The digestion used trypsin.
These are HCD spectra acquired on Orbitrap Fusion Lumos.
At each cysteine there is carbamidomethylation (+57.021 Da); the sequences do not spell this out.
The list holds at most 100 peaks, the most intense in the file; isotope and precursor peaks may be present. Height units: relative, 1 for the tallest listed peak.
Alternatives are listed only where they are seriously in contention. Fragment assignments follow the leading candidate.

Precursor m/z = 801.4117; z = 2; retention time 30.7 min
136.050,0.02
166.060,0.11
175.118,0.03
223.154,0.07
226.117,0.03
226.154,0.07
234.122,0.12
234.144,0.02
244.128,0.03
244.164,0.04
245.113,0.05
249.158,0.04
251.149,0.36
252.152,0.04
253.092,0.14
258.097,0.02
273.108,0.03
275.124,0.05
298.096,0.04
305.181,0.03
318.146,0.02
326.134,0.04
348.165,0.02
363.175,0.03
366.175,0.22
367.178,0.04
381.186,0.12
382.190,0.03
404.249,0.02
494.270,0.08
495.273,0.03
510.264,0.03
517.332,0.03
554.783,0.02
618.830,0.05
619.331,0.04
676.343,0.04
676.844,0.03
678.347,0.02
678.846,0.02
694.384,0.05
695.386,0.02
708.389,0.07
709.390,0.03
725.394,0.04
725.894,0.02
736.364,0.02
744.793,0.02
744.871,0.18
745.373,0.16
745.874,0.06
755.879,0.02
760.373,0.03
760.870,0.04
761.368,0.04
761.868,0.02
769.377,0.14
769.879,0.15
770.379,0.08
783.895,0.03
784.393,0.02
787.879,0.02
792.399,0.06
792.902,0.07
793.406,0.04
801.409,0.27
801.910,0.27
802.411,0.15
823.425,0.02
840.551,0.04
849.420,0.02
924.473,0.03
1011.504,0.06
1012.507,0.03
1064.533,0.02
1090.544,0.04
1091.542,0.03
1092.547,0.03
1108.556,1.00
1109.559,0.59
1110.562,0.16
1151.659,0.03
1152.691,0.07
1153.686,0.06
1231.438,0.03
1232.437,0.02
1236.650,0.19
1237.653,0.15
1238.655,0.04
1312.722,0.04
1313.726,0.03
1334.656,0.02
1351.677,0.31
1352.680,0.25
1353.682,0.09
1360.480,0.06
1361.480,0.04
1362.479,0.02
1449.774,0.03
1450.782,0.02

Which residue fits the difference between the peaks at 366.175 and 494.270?
The distance between the peaks is 128.095, which fits the residue mass of lysine (K), 128.095.

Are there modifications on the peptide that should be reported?
Modifications to report: none.

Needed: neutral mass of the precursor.
1600.809 Da, the result of (m/z minus 1.00728) times 2.

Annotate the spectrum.
175.118: y1 +R; 510.264: y4 +TSF; 694.384: y6 +AI; 823.425: y7 +E; 924.473: y8 +T; 1011.504: y9 +S; 1108.556: y10 +P; 554.783: y10^2; 1236.650: y11 +K; 618.830: y11^2; 1351.677: y12 +D; 676.343: y12^2; 744.871: y13^2 +H; 251.149: b2 +IH; 366.175: b3 +D; 494.270: b4 +K; 678.347: b6 +PS; 1090.544: y10-H2O; 1334.656: y12-NH3; 736.364: y13-NH3^2; 348.165: b3-H2O; 223.154: a2; 792.902: prec-NH3^2; 801.409: prec^2; 226.154: internal KP; 244.128: internal DK; 253.092: internal HD; 381.186: internal HDK; 252.152: b2+i; 367.178: b3+i; 382.190: internal HDK+i; 495.273: b4+i; 619.331: y11^2+i; 676.844: y12^2+i; 695.386: y6+i; 745.373: y13^2+i; 745.874: y13^2+2i; 793.406: prec-NH3^2+i; 801.910: prec^2+i; 802.411: prec^2+2i; 1012.507: y9+i; 1091.542: y10-H2O+i; 1092.547: y10-H2O+2i; 1109.559: y10+i; 1110.562: y10+2i; 1237.653: y11+i; 1238.655: y11+2i; 1352.680: y12+i; 1353.682: y12+2i

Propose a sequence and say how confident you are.
IHDKPSTEAITSFR
Probability: 99%

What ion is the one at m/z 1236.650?
Ion: y11. m/z: 1236.650. Corresponds to the last 11 residues (KPSTEAITSFR), charge 1+.